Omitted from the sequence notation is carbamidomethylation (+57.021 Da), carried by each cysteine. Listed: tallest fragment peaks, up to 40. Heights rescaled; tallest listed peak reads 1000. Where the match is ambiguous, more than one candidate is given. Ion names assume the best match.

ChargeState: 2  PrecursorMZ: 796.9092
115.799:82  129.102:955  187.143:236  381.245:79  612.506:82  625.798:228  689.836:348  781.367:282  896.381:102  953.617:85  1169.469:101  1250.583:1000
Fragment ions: a2 (187.143) | y10++ (625.798) | y11++ (689.836) | y6 (781.367) | y7 (896.381) | y10 (1250.583)
Top candidate: TLKPEKDGLFCER 90%
Theoretical neutral mass: 1591.8028 Da; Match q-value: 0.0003; Protein match: DNA-directed RNA polymerase subunit beta' (rpoC, A0ABM5M3F4); Protein's organism: Bacillus atrophaeus; Residues the ladder does not order: T1-L2, P4-K6, G8-R13

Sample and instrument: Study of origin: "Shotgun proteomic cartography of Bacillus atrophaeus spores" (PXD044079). This sample is of Bacillus atrophaeus ATCC 9372 origin. Sample details: strain: ATCC 9372; material: spores; extract: SDS-PAGE single band, trypsin digest. Protein cleavage by trypsin. The experiment used Q Exactive HF as its mass spectrometer.